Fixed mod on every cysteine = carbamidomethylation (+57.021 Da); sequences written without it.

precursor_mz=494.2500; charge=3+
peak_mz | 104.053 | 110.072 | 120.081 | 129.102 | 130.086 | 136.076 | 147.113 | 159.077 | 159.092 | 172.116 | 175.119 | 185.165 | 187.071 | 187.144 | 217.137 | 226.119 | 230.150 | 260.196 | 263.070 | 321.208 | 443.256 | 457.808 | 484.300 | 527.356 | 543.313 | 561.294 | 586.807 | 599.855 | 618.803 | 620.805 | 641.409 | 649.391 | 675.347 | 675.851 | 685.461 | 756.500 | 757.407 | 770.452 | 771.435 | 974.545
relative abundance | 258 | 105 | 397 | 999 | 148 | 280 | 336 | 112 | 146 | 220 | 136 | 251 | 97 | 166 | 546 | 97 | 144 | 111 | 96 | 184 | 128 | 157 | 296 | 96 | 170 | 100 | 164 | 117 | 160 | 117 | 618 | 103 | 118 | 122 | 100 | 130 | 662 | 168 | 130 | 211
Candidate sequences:
- MLDM[Oxidation]GFEPQIRK, very strong
Mods: oxidation on M4
Elemental formula: C64H105N17O19S2
Monoisotopic mass: 1479.7214 Da
Precursor error: +4.6 ppm
Fragment annotation: 147.113 -> y1 | 641.409 -> y5 | 321.208 -> y5^2 | 770.452 -> y6 | 974.545 -> y8 | 561.294 -> y9^2 | 618.803 -> y10^2 | 675.347 -> y11^2 | 129.102 -> y1-18 | 130.086 -> y1-17 | 586.807 -> y10-64^2 | 217.137 -> a2 | 104.053 -> immonium M | 120.081 -> immonium F | 675.851 -> y11^2 iso1

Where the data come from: Sample: Homo sapiens. Conditions of this sample: strain: HEK293T; material: cells. The sample was digested using trypsin. Ions fragmented via HCD.